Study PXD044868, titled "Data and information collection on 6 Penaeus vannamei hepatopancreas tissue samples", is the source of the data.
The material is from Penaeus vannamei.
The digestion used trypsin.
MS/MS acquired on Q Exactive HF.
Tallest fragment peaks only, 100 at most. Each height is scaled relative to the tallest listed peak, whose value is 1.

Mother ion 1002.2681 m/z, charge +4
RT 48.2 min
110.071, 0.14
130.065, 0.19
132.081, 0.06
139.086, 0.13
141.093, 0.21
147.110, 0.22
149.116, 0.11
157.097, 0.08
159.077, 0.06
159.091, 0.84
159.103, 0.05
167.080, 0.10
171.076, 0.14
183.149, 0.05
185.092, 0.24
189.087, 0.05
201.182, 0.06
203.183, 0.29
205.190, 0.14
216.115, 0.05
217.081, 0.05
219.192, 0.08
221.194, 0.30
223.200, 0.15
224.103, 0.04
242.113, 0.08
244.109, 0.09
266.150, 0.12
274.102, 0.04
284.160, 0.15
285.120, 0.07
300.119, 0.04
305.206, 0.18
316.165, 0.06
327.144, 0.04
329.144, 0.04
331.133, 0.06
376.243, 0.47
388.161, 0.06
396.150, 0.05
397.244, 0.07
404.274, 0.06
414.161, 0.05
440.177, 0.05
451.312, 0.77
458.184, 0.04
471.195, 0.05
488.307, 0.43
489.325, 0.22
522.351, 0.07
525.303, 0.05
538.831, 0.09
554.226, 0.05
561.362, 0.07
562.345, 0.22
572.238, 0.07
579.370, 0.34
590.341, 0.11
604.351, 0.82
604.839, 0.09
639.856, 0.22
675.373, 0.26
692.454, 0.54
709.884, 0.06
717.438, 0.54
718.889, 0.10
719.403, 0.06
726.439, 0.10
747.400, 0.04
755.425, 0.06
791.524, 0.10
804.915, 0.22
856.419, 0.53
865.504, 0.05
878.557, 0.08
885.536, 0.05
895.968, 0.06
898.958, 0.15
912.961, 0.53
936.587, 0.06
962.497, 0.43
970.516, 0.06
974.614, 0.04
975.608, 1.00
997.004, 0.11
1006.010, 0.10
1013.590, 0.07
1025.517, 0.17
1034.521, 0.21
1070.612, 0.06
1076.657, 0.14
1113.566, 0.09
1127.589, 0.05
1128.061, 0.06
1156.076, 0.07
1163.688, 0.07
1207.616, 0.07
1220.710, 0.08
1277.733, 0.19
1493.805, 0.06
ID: [+304.2054]-AIDIPAQGHAASGDCIVSGWGTTSEGGSTPSVLQK[+304.2054] (0.99)
Elemental formula: C158[13C]14H277N47[15N]2O58S | Precursor mass error: +1.7 ppm | Matched intensity: 74% | Backbone bonds with an ion: 28 of 34 | Neutral mass: 4005.043 Da | Order taken from the database: P5-A6, H9-A10, W20-G21, T22-E25
Peaks accounted for: y1 (451.312); y2 (579.370); y3 (692.454); y4 (791.524); y5 (878.557); y6 (975.608); y6(2+) (488.307); y7 (1076.657); y7(2+) (538.831); y8 (1163.688); y9 (1220.710); y10 (1277.733); b1 (376.243); b2 (489.325); b3 (604.351); b4 (717.438); b6 (885.536); b7 (1013.590); b8 (1070.612); b10(2+) (639.856); b11(2+) (675.373); b12(2+) (718.889); b13 (1493.805); b13(2+) (747.400); b14(2+) (804.915); b15(2+) (856.419); b16(2+) (912.961); b17(2+) (962.497); b18(2+) (1006.010); b19(2+) (1034.521); b21(2+) (1156.076); y2-H2O (561.362); y2-NH3 (562.345); b12-H2O(2+) (709.884); b18-H2O(2+) (997.004); b19-H2O(2+) (1025.517); internal PS-CO (157.097); internal AS (159.077); internal PS-H2O (167.080); internal TS-H2O (171.076); internal PS (185.092); internal TS (189.087); internal SE (217.081); internal GW (244.109); internal PSV-H2O (266.150); internal SEG (274.102); internal PSV (284.160); internal CIV (316.165); internal SGWG (388.161); internal PSVL (397.244); internal PSVLQ (525.303); imm H (110.071); imm W (159.091)